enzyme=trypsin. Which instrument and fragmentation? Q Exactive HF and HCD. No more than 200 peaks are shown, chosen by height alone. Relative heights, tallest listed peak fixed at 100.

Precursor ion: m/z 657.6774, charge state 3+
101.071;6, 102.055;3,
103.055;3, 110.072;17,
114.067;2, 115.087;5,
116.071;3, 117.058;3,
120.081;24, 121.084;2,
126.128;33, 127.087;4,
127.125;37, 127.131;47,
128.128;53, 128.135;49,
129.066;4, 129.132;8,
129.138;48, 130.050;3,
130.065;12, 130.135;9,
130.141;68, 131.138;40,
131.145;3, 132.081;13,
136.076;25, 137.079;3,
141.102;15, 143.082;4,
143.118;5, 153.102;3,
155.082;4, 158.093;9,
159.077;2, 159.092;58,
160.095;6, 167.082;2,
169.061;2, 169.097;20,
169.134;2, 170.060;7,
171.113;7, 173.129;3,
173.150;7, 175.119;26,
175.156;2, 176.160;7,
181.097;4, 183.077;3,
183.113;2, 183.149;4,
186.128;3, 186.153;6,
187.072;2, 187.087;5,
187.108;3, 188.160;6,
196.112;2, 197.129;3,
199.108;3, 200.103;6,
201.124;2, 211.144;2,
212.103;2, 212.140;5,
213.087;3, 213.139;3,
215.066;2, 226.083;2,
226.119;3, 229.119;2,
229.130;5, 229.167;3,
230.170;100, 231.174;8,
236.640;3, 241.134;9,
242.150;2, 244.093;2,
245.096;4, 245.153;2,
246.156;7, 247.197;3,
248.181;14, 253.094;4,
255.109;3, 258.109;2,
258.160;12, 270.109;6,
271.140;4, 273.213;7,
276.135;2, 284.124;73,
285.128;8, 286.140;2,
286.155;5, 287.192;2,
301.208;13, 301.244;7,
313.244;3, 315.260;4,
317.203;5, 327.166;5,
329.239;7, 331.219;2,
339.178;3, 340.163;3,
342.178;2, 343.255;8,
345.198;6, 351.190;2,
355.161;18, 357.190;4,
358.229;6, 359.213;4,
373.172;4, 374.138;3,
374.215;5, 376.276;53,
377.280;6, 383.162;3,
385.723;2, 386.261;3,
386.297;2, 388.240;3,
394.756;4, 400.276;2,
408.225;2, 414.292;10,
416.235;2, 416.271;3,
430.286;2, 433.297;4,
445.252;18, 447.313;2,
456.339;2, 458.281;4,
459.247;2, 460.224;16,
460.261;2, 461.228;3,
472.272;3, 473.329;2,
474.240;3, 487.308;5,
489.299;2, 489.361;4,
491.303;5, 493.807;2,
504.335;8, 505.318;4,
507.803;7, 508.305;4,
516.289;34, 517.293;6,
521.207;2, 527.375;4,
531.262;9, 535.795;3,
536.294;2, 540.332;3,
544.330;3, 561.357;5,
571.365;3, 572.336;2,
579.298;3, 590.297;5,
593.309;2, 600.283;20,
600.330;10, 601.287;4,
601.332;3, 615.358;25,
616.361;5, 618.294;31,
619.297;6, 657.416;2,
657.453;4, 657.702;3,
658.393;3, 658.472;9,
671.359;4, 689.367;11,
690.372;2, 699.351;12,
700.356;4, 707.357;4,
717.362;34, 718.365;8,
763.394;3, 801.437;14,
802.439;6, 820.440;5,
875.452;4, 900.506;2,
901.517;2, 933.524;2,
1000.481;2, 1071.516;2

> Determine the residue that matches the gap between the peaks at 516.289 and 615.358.
The distance between the peaks is 99.069, which fits the residue mass of valine (V), 99.068.

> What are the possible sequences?
(+229.16)-DDASVPADAVWVAAQAR
Posterior probability: 0.99
Next best: none close

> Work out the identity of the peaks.
- imm. Q, 101.071
- tag reporter, 126.128
- tag reporter, 127.125
- tag reporter, 127.131
- tag reporter, 128.128
- tag reporter, 128.135
- tag reporter, 129.132
- tag reporter, 129.138
- tag reporter, 130.135
- tag reporter, 130.141
- tag reporter, 131.138
- tag reporter, 131.145
- y1-NH3, 158.093
- imm. W, 159.092
- imm. W M+1, 160.095
- y1, 175.119
- y2-NH3, 229.130
- intact tag, 230.170
- intact tag M+1, 231.174
- internal-VAA, 242.150
- y2, 246.156
- internal-ADA, 258.109
- internal-AAQ, 271.140
- internal-PAD, 284.124
- internal-PAD M+1, 285.128
- internal-DAV, 286.140
- a1, 317.203
- internal-AAQA, 342.178
- b1, 345.198
- internal-PADA, 355.161
- y3-NH3, 357.190
- internal-DASV, 373.172
- y3, 374.215
- y4, 445.252
- b2, 460.224
- b2 M+1, 461.228
- y5, 516.289
- y5 M+1, 517.293
- b3, 531.262
- a4, 590.297
- b4-H2O, 600.283
- b4-H2O M+1, 601.287
- y6, 615.358
- y6 M+1, 616.361
- b4, 618.294
- b4 M+1, 619.297
- a5, 689.367
- a5 M+1, 690.372
- b5-H2O, 699.351
- b5-H2O M+1, 700.356
- b5, 717.362
- b5 M+1, 718.365
- y7, 801.437
- y7 M+1, 802.439
- y8, 900.506
- y8 M+1, 901.517
- b8, 1000.481
- b9, 1071.516

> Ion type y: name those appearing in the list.
y1, y2, y3, y4, y5, y6, y7 and y8.

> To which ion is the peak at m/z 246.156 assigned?
Ion: y2. m/z: 246.156. Corresponds to the last 2 residues (AR), charge 1+.

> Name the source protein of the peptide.
Cell division cycle protein 48 (EMIHUDRAFT_421356, R1F027), residues 147 to 163; the same sequence is also encoded elsewhere (other genes: 1).

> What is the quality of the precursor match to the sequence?
Calculated m/z 657.6760 implies an error of +2.2 ppm.